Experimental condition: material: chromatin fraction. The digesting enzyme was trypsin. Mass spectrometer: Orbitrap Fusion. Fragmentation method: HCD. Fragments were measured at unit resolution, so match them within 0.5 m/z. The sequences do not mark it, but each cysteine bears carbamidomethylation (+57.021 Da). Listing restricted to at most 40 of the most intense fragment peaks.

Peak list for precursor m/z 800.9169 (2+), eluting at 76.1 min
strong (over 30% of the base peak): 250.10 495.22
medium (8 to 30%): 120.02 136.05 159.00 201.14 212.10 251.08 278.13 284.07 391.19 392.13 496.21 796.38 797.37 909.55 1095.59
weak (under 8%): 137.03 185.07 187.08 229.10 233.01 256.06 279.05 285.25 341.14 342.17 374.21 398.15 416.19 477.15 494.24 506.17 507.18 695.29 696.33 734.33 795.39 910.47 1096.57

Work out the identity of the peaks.
y2 212.10
y3 398.15
y4 495.22
y6 695.29
y7 796.38
y8 909.55
y9 1095.59
b2 278.13
b3 391.19
b4 506.17
y4-H2O 477.15
b3-NH3 374.21
a2 250.10
Imm-Y 136.05
Imm-W 159.00
y4 M+1 496.21
y7 M+1 797.37
y8 M+1 910.47
y9 M+1 1096.57

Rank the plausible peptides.
NYLDWLTSIPWGK[Label:13C(6)15N(2)], high

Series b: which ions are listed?
b2, b3 and b4.

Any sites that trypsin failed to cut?
Count: 0.

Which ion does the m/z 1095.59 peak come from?
The peak at m/z 1095.59 comes from y9, that is, the last 9 residues (WLTSIPWGK), charge 1+.

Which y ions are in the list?
y2, y3, y4, y6, y7, y8 and y9.